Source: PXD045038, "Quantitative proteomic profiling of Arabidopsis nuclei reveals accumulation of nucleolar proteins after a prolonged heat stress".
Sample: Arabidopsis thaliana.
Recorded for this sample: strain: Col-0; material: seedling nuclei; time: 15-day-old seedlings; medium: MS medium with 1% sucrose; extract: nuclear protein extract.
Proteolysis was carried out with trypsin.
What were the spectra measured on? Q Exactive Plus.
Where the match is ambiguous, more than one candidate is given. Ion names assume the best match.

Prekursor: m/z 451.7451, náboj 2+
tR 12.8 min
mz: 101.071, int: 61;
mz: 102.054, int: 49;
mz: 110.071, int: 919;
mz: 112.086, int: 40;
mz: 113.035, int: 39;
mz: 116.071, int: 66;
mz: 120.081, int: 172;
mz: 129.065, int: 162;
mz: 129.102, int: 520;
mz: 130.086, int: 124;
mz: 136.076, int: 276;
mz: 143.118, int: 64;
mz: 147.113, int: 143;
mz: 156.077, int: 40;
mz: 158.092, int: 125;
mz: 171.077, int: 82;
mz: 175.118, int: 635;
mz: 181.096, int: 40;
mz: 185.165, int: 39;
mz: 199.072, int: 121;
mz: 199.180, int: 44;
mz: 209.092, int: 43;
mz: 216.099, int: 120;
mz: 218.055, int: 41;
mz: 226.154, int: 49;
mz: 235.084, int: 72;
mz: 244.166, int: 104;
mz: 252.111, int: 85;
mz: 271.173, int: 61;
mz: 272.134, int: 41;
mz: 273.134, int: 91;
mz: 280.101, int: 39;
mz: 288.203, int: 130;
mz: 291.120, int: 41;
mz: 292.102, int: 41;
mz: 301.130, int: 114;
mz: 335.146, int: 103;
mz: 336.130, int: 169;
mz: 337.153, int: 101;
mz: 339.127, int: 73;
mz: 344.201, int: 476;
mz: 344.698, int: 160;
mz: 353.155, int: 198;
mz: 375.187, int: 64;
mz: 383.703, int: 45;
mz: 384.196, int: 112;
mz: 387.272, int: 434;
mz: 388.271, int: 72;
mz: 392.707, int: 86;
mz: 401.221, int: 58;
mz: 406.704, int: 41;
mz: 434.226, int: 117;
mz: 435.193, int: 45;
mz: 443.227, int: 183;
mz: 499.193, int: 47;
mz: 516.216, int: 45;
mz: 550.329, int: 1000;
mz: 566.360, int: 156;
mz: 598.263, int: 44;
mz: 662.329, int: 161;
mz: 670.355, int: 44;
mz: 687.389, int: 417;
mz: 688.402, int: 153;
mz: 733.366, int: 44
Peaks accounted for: 550.329 is y4, 110.071 is Imm-H, 175.118 is y1, 344.201 is y5++, 387.272 is y3, 687.389 is y5, 136.076 is Imm-Y, 353.155 is b3, 443.227 is parent-NH3++, 336.130 is b3-NH3, 288.203 is y2, 158.092 is y1-NH3, 199.072 is b2-NH3, 216.099 is b2, 301.130 is internal HY, 335.146 is b3-H2O, 273.134 is internal HY-CO, 392.707 is y6-NH3++, 271.173 is y2-NH3, 401.221 is y6++, 499.193 is b4-NH3, 516.216 is b4, 670.355 is y5-NH3, 598.263 is b5-NH3, 112.086 is Imm-R-NH3
Interpretation: TNHYVLR, secure
Elemental formula: C40H63N13O11
Precursor mass error: -1.5 ppm
Intensity explained: 63%